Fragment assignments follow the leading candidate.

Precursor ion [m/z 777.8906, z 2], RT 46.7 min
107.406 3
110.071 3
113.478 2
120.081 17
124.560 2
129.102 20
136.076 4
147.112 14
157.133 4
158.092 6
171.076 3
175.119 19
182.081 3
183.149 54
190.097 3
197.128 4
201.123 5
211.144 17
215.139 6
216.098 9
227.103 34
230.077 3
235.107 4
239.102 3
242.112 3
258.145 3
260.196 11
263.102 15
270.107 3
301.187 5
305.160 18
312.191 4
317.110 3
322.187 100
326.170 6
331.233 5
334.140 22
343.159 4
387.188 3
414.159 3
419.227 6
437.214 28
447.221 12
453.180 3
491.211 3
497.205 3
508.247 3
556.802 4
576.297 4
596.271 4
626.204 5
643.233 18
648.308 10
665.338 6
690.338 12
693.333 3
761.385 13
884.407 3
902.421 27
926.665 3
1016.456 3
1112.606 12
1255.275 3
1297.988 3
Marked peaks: a2 (183.149), y8 (902.421), y1-H2O (129.102), int PDNSND (643.233), b2 (211.144), y1 (147.112), y6 (690.338), y2 (260.196), int TGG (216.098), int NDI (343.159), y5 (576.297), b3 (312.191), y8-H2O (884.407), int PDNS (414.159), y9 (1016.456), int DNS (317.110)
Suggested sequence: PITGGLNPDNSNDIK, probability 99%
Precursor error: -1.2 ppm

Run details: The sample derives from Saccharomyces cerevisiae. Conditions of this sample: medium: YPD. The proteins were cleaved with trypsin. Run on Q Exactive HF.